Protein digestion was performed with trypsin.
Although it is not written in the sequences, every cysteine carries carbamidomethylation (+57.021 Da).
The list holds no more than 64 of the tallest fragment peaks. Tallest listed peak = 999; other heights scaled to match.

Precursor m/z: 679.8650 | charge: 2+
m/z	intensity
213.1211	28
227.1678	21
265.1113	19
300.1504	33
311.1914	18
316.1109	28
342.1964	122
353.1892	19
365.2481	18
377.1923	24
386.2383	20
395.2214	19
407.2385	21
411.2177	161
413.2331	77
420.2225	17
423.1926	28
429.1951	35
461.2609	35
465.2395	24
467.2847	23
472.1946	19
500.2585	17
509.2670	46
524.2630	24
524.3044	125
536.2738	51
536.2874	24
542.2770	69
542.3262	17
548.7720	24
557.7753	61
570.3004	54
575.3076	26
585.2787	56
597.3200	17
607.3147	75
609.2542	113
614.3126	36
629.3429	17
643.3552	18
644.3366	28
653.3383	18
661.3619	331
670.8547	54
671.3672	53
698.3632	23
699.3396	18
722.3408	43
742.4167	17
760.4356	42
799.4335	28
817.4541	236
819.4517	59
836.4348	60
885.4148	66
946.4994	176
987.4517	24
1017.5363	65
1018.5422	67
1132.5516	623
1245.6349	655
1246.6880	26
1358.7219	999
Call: ILDAEGVHLYTK
P(correct): 99%
Chemical formula: C62H99N15O19; Theoretical neutral mass: 1357.7242 Da; Bond coverage: 9 of 11; Precursor neutral mass: 1357.715 Da; Order not fixed by the main ion series: Y10-K12
Fragment ions: y3 at 411.2177 | y4 at 524.3044 | y5 at 661.3619 | y6 at 760.4356 | y7 at 817.4541 | y8 at 946.4994 | y9 at 1017.5363 | y9(2+) at 509.2670 | y10 at 1132.5516 | y11 at 1245.6349 | b3 at 342.1964 | b4 at 413.2331 | b5 at 542.2770 | b7 at 698.3632 | y5-18 at 643.3552 | y5-17 at 644.3366 | y6-18 at 742.4167 | y7-18 at 799.4335 | y8-17(2+) at 465.2395 | y9-18(2+) at 500.2585 | y10-18(2+) at 557.7753 | y11-18(2+) at 614.3126 | b4-18 at 395.2214 | b5-18 at 524.2630 | parent-18(2+) at 670.8547 | parent-17(2+) at 671.3672 | parent at 1358.7219 | internal LDA at 300.1504 | internal DAE at 316.1109 | internal GVHL at 407.2385 | internal EGVH at 423.1926 | internal LDAE at 429.1951 | y9+i at 1018.5422